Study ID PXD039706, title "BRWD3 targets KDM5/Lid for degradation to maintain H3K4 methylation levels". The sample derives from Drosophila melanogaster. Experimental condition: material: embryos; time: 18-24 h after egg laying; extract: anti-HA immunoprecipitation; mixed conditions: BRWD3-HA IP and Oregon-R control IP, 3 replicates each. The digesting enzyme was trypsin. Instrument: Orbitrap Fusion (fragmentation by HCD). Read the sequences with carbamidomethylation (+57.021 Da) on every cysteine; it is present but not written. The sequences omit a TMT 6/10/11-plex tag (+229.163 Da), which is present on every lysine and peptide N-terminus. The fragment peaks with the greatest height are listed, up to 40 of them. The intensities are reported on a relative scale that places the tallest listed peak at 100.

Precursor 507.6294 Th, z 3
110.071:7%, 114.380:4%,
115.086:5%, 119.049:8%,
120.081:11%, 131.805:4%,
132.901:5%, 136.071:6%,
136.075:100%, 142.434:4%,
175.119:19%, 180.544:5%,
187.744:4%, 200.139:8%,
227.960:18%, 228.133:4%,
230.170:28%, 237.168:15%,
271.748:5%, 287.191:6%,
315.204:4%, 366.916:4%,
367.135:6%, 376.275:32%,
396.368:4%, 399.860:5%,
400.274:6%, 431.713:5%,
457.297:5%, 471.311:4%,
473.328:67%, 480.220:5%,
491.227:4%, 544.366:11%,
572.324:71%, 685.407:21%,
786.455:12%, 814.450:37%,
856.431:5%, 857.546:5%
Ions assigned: imm(Y) = 136.08 | intact tag = 230.17 | y2^2 = 237.17 | b1 = 287.19 | y1 = 376.28 | b2 = 400.27 | b3 = 457.30 | y2 = 473.33 | y3 = 544.37 | b4 = 572.32 | b5 = 685.41 | a6 = 786.46 | b6 = 814.45
Interpretation: GIGDIEYAPK
How sure: secure
Formula: C64[13C]8H115N13[15N]2O20
Mass error: +0.8 ppm
Bonds covered: 9 of 9
Source protein: Cuticular protein 67B (Cpr67B, Q9VSY0)
Location: 41-50
Species: Drosophila melanogaster
Neutral mass: 1519.866 Da